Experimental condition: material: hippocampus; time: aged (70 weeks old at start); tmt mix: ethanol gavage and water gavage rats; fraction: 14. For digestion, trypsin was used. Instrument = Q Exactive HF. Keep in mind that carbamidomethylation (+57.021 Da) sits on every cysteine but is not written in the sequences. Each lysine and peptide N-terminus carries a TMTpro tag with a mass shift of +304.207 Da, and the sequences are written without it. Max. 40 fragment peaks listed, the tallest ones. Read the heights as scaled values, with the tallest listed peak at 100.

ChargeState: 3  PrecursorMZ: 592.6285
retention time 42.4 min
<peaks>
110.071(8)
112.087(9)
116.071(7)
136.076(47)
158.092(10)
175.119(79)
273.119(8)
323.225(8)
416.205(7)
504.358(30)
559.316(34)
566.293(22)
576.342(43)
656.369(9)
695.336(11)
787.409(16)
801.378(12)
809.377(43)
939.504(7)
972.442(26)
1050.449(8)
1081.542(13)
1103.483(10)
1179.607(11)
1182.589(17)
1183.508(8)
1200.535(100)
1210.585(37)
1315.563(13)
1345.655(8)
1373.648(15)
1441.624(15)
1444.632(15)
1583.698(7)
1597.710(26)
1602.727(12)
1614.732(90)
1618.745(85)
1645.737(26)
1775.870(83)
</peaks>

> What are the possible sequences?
{"RDPMYNEYLDR": "99%"}

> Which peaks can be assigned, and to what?
y9 at 1200.535, precursor at 1775.870, y1 at 175.119, imm(Y) at 136.076, y6 at 809.377, b2 at 576.342, b7 at 1210.585, b2-NH3 at 559.316, y7 at 972.442, y4 at 566.293, a7 at 1182.589, b4-NH3 at 787.409, b8 at 1373.648, b6 at 1081.542, y10 at 1315.563, b10++ at 801.378, y5 at 695.336, y1-NH3 at 158.092, y8 at 1103.483, b3-NH3 at 656.369, imm(R-NH3) at 112.087, a8 at 1345.655, y2-NH3 at 273.119, y9-NH3 at 1183.508

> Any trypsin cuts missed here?
Uncut after R1; total 1.